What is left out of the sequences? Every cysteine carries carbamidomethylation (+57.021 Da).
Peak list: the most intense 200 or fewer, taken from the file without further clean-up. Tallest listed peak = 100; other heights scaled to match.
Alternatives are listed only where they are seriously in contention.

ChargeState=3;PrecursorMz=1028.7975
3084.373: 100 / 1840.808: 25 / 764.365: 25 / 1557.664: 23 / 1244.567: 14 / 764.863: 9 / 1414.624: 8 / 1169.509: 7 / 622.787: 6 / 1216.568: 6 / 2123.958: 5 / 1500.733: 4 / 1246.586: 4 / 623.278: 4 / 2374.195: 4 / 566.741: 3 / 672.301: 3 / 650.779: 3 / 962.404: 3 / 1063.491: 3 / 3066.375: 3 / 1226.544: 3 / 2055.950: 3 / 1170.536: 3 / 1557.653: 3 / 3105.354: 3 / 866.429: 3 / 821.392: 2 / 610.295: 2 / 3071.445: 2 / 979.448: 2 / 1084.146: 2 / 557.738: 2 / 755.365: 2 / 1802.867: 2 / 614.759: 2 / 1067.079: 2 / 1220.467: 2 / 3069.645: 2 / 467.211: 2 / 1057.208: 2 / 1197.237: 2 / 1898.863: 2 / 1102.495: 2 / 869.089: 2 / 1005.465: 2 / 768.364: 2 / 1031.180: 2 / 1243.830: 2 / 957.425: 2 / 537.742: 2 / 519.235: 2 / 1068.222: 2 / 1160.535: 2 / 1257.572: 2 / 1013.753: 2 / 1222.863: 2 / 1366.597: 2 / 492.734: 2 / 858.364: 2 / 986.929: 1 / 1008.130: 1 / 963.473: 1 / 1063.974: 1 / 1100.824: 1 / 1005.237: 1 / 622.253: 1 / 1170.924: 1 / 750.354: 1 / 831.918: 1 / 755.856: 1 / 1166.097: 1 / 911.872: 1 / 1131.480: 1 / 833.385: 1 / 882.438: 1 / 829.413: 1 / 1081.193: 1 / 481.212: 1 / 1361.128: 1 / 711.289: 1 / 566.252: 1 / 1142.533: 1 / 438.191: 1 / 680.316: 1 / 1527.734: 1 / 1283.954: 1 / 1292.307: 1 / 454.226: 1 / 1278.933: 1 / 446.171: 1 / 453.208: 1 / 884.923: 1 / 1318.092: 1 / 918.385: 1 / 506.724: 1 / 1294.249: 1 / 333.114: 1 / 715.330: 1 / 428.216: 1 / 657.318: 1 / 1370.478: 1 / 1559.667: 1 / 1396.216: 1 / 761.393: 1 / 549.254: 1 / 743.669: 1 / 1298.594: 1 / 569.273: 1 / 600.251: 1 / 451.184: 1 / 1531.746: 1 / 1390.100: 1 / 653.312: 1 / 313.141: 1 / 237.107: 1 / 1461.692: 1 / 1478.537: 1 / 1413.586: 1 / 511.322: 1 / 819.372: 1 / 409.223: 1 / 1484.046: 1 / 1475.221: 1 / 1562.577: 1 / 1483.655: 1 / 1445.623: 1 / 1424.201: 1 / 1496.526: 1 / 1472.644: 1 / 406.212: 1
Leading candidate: GHP(ox)GSP(ox)GPAGNP(ox)GLP(ox)GLP(ox)GSMGDMVNYDDIK - 30% / GHP(ox)GSP(ox)GPAGNP(ox)GLP(ox)GLPGSM(ox)GDMVNYDDIK - 5% / other - 65%
Precursor neutral mass: 3083.371 Da
Identified fragments, taking the likeliest candidate:
m/z 446.171: int. P(ox)GSMG
m/z 453.208: int. PAGNP(ox)
m/z 454.226: int. P(ox)GLP(ox)G
m/z 481.212: b11++
m/z 537.742: b12++
m/z 557.738: b13-NH3++
m/z 566.252: b13++
m/z 622.253: b7
m/z 622.787: b14++
m/z 650.779: y11++
m/z 653.312: y5
m/z 755.365: b17-H2O++
m/z 755.856: b17-NH3++
m/z 764.365: b17++
m/z 764.863: b17++ 13C
m/z 866.429: y7
m/z 979.448: y8-H2O
m/z 986.929: b22++
m/z 1131.480: b13
m/z 1169.509: y10
m/z 1216.568: a14
m/z 1226.544: b14-H2O
m/z 1244.567: b14
m/z 1414.624: b16
m/z 1445.623: y29++
m/z 1527.734: b17
m/z 1557.653: y14
m/z 1840.808: y17
m/z 1898.863: b21-NH3
m/z 2123.958: y20
m/z 3084.373: precursor

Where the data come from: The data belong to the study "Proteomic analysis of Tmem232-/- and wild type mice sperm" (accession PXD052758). Derived from Mus musculus. Experimental condition: material: sperm from caudal epididymis; time: 8 weeks old; multiplexed genotypes: Tmem232 knockout and wild type. Proteins were subjected to digestion with trypsin. Tandem mass spectra were obtained on timsTOF Pro. Charge deconvolution was applied to those fragments whose charge was readable.